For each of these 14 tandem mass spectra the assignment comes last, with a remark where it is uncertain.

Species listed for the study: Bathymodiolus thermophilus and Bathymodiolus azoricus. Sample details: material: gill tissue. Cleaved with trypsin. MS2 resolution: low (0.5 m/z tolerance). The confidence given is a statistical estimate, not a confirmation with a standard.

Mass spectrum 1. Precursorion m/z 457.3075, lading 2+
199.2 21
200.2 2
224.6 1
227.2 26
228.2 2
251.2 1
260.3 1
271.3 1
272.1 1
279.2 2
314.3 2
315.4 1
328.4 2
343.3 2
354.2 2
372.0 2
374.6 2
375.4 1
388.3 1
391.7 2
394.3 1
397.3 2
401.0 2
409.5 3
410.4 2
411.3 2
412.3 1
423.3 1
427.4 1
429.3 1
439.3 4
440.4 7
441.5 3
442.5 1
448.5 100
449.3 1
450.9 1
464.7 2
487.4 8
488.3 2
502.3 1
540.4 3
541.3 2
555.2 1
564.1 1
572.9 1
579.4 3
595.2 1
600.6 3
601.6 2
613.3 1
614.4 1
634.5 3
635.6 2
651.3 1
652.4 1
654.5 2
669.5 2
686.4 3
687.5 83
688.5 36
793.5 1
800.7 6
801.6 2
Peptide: ILSLLNIK
P(correct): 85%
Not ruled out: something unlisted (15%)
Calculated mass: 912.6008 Da
Precursor error: -0.4 ppm
Neutral mass: 912.600 Da
Interpreted peaks:
199.2,a2
227.2,b2
314.3,b3
409.5,b4-H2O
448.5,precursor-H2O++
487.4,y4
488.3,y4 13C
540.4,b5
600.6,y5
601.6,y5 13C
654.5,b6
669.5,y6-H2O
687.5,y6
688.5,y6 13C
800.7,y7
801.6,y7 13C

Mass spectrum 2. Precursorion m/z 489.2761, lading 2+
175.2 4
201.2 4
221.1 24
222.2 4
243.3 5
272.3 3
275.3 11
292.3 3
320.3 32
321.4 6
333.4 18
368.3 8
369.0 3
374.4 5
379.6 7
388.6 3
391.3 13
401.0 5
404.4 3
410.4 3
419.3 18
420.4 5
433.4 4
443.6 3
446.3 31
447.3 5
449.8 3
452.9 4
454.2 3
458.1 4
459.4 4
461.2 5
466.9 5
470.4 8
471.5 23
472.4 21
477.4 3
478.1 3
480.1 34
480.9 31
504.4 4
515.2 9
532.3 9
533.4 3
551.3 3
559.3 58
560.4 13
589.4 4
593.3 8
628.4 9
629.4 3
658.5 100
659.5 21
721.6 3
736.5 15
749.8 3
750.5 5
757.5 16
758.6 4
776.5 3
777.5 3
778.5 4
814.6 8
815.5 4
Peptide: YGVVINNAK
P(correct): 70%
Not ruled out: something unlisted (30%)
Neutral mass: 976.538 Da
Interpreted peaks:
201.2,y2-NH3
221.1,b2
292.3,a3
320.3,b3
391.3,a4
419.3,b4
420.4,b4 13C
446.3,y4
447.3,y4 13C
480.1,precursor-H2O++
504.4,a5
532.3,b5
533.4,b5 13C
559.3,y5
560.4,y5 13C
628.4,b6-H2O
658.5,y6
659.5,y6 13C
757.5,y7
758.6,y7 13C

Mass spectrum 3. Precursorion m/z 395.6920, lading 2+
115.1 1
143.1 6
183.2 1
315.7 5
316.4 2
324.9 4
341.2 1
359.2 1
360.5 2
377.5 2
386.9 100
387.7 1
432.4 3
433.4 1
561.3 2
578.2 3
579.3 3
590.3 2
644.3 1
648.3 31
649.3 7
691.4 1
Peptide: not identified
Neutral mass: 789.369 Da

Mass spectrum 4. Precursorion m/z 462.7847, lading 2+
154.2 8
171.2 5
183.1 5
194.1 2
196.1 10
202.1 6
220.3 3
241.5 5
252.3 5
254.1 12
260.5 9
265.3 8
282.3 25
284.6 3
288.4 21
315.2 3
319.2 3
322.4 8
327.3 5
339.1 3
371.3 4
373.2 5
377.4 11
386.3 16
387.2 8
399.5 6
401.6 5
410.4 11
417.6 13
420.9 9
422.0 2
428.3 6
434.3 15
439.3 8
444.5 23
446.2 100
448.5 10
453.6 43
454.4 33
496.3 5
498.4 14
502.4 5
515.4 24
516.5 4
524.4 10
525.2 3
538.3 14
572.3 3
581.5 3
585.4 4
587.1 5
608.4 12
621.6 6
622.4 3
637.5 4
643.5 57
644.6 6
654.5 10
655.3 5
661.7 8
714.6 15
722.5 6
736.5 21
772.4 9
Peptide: unassigned
Neutral mass: 923.555 Da

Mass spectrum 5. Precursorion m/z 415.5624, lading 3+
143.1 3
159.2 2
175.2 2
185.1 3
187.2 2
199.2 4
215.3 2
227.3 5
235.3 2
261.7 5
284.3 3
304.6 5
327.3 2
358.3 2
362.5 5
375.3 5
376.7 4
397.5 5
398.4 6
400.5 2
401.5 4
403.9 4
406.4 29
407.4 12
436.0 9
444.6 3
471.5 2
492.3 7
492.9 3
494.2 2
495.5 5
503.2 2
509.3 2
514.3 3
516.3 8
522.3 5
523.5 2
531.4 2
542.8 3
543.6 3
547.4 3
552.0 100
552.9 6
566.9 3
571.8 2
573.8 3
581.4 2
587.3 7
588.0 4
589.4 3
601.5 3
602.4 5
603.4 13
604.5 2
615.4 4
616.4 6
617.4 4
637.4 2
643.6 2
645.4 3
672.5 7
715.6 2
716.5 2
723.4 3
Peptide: no reliable match
Neutral mass: 1243.665 Da

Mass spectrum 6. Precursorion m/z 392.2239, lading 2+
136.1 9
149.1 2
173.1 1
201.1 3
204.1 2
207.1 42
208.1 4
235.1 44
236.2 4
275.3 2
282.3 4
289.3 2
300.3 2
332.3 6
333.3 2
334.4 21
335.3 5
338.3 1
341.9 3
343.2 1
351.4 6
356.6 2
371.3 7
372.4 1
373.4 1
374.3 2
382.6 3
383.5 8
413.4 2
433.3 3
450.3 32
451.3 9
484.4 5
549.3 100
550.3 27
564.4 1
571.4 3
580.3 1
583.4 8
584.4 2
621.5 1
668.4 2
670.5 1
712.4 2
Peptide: AYVVFGK
P(correct): 80%
Not ruled out: something unlisted (20%)
Neutral mass: 782.433 Da
Interpreted peaks:
136.1,immonium Y
207.1,a2
235.1,b2
334.4,b3
351.4,y3
383.5,precursor-H2O++
450.3,y4
451.3,y4 13C
549.3,y5
550.3,y5 13C
712.4,y6

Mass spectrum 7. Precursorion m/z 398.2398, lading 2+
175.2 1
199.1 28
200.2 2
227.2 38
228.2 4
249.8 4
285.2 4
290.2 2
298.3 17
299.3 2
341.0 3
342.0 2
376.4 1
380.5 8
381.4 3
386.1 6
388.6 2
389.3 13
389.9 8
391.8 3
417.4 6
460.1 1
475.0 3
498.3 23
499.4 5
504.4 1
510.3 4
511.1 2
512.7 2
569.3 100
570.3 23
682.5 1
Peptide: IIAPPER
P(correct): 60%
Not ruled out: something unlisted (40%)
Neutral mass: 794.465 Da
Interpreted peaks:
175.2,y1
199.1,a2
227.2,b2
249.8,y4++
285.2,y5++
298.3,b3
389.3,precursor-H2O++
498.3,y4
499.4,y4 13C
569.3,y5
570.3,y5 13C

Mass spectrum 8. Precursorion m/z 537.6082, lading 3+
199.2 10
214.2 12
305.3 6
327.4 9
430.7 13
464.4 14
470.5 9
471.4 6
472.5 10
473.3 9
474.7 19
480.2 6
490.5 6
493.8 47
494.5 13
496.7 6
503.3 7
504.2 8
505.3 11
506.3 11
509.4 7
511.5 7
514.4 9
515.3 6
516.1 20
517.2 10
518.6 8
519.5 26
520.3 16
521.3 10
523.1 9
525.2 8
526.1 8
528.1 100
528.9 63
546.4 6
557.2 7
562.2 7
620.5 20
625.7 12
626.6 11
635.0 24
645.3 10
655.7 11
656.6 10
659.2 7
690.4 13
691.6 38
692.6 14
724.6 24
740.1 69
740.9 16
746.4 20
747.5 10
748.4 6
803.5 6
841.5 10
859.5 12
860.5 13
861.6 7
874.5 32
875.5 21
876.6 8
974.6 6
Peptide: no reliable match
Neutral mass: 1609.803 Da

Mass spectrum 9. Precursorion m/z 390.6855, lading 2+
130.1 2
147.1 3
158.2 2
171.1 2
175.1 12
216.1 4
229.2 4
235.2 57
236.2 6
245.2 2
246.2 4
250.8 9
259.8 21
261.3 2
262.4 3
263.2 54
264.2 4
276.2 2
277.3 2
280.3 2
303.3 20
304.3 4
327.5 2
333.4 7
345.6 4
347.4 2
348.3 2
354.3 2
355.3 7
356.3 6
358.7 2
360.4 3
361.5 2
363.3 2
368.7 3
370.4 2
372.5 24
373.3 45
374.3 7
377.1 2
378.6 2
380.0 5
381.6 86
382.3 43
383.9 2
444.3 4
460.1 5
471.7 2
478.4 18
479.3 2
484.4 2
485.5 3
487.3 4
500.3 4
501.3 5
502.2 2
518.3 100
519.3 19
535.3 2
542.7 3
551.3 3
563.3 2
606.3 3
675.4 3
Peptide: DFQSGAR
P(correct): 65%
Not ruled out: something unlisted (35%)
Neutral mass: 779.356 Da
Interpreted peaks:
175.1,y1
229.2,y2-NH3
235.2,a2
245.2,b2-H2O
246.2,y2
250.8,y5-H2O++
259.8,y5++
263.2,b2
303.3,y3
363.3,a3
373.3,b3-H2O or y4-NH3
381.6,precursor-H2O++
478.4,b4
479.3,b4 13C
500.3,y5-H2O
501.3,y5-NH3
502.2,y5-NH3 13C
518.3,y5
519.3,y5 13C
606.3,b6

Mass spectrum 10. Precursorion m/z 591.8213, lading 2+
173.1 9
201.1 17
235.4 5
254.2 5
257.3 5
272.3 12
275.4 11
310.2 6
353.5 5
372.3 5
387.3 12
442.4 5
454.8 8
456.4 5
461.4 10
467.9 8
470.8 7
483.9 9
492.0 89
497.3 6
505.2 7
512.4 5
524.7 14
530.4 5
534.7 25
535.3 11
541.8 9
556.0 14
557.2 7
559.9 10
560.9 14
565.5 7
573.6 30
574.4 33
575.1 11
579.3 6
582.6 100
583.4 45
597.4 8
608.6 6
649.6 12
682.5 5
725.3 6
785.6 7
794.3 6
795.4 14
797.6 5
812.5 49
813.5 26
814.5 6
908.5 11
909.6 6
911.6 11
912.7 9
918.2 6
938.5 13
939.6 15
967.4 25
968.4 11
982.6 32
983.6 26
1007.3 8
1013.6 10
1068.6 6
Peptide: TVAVYSTADKK
P(correct): 90%
Calculated mass: 1181.6292 Da
Precursor error: -1.0 ppm
Neutral mass: 1181.628 Da
Interpreted peaks:
173.1,a2
201.1,b2
254.2,b3-H2O
257.3,y2-H2O
272.3,b3
275.4,y2
353.5,b4-H2O
372.3,y3-H2O
456.4,y8++
461.4,y4
492.0,y9++
534.7,b5
541.8,y10++
582.6,precursor-H2O++
649.6,y6
795.4,y7-NH3
812.5,y7
813.5,y7 13C
908.5,b9
909.6,b9 13C
911.6,y8
982.6,y9

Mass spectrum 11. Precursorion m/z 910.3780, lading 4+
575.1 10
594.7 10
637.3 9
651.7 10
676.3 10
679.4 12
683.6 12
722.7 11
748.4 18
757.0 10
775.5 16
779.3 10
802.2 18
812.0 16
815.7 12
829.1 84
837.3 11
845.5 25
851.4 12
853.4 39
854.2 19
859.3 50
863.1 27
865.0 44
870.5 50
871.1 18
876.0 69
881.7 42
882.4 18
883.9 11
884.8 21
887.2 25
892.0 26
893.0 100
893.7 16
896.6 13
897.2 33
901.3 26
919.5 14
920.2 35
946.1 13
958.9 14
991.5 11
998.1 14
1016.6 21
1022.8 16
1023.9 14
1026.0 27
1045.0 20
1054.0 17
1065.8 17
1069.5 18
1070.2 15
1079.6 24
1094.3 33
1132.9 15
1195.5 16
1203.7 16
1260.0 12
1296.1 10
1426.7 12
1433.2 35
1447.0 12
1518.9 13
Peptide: no peptide assigned
Neutral mass: 3637.483 Da

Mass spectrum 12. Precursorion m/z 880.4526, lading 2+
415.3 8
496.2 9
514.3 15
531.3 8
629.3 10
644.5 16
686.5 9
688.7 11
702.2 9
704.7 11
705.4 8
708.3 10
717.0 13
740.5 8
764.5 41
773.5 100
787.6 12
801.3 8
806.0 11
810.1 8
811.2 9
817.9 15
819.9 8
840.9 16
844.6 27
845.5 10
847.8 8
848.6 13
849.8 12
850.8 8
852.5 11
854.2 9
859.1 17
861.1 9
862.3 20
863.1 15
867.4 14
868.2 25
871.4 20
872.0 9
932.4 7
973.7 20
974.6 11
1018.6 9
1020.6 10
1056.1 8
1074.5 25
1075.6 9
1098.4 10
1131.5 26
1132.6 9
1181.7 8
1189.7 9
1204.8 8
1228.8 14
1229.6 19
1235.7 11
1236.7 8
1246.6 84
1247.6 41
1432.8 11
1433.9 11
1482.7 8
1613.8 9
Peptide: no reliable match
Neutral mass: 1758.891 Da

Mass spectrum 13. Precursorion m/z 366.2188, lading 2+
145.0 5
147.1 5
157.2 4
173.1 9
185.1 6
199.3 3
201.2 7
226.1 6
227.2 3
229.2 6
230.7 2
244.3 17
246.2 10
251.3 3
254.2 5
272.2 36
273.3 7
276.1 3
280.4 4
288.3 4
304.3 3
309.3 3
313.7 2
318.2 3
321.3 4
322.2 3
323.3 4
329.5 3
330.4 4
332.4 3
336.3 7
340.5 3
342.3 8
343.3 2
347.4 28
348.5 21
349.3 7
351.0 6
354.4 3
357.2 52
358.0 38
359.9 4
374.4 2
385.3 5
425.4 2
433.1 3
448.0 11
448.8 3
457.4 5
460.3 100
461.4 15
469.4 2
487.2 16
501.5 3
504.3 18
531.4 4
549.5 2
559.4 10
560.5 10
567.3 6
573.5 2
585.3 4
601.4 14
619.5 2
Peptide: no peptide assigned
Neutral mass: 730.423 Da

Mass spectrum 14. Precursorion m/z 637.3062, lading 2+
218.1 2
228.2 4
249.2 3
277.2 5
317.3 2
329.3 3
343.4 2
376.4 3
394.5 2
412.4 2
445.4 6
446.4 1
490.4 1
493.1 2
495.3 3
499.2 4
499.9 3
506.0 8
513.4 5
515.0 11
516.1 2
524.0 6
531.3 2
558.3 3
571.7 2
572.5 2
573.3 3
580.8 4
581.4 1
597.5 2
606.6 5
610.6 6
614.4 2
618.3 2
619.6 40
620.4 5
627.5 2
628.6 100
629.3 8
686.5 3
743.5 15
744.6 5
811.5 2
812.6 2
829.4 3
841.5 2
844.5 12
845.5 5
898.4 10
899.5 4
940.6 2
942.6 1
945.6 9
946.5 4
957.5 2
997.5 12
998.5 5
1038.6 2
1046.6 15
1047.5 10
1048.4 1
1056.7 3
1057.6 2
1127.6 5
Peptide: IYVGSNNEYSK
P(correct): 45%
Not ruled out: something unlisted (55%)
Neutral mass: 1272.598 Da
Interpreted peaks:
249.2,a2
277.2,b2
376.4,b3
499.2,y9++
580.8,y10++
628.6,precursor-H2O++
898.4,y8
899.5,y8 13C
997.5,y9
998.5,y9 13C
1127.6,b10